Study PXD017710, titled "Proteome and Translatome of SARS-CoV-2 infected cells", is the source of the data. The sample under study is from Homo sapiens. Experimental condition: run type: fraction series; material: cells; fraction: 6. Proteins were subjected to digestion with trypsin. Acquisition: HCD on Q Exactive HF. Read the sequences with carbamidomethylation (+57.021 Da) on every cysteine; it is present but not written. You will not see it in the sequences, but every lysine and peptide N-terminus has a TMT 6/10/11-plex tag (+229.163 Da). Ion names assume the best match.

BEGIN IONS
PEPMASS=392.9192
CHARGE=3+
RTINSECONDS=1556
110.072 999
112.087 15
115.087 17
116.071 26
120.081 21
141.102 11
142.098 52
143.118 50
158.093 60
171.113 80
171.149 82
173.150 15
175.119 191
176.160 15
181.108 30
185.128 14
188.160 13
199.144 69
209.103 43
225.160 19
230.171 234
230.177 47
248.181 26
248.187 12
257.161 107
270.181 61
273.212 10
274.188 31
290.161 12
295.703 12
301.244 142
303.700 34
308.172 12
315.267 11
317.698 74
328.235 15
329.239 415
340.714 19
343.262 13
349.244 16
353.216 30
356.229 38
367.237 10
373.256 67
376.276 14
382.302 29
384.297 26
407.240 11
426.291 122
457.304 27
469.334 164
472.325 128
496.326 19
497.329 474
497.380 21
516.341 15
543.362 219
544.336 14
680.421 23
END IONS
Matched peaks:
- immonium H, 110.072
- immonium R-NH3, 112.087
- internal AV-CO, 143.118
- y1-NH3, 158.093
- internal AV, 171.113
- internal VV-CO, 171.149
- y1, 175.119
- internal AH-CO, 181.108
- internal VV, 199.144
- internal AH, 209.103
- cleaved tag, 230.171
- y2-NH3, 257.161
- internal AVV, 270.181
- y2, 274.188
- a1, 301.244
- internal HAV, 308.172
- b4 2+, 317.698
- b1, 329.239
- y6 2+, 340.714
- b5 2+, 353.216
- y3-NH3, 356.229
- y3, 373.256
- internal HAVV, 407.240
- b2, 426.291
- a3, 469.334
- y4, 472.325
- b3, 497.329
- y5, 543.362
- y6, 680.421
Putative IDs:
1. VPAHAVVVR | 99%
Modified residues: only the fixed ones; Elemental formula: C51[13C]4H94N15[15N]O12; Error: +1.4 ppm; Share of listed intensity explained: 87%; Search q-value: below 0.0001; From protein: Melanotransferrin (MELTF, P08582); Position in protein: 276-284; Precursor neutral mass: 1175.736 Da; Order not shown by the fragments: none